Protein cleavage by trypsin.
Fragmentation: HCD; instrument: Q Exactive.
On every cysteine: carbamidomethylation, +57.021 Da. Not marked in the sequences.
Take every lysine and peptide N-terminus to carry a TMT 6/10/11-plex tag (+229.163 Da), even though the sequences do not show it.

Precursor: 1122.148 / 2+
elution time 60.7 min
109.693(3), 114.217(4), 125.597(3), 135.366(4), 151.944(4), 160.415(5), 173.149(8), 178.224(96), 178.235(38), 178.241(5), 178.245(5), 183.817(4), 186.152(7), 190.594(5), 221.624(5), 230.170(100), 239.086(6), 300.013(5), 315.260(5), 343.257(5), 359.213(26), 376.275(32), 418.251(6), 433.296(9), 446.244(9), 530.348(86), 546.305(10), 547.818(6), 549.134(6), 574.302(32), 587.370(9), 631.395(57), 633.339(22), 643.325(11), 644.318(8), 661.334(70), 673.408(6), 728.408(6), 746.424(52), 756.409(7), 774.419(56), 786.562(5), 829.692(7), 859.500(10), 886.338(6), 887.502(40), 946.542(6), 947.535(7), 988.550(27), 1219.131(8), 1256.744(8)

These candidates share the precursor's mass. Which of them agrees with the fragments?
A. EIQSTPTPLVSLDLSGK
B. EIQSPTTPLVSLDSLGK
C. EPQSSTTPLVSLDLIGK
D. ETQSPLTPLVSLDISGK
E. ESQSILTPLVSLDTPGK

Final answer: E, ESQSILTPLVSLDTPGK.

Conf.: confident
Peak assignments:
376.275 y1
433.296 y2
530.348 y3
631.395 y4
746.424 y5
859.500 y6
946.542 y7
359.213 b1
446.244 b2
574.302 b3
661.334 b4
774.419 b5
887.502 b6
988.550 b7
728.408 y5-H2O
643.325 b4-H2O
756.409 b5-H2O
418.251 a2
546.305 a3
633.339 a4
230.170 cleaved tag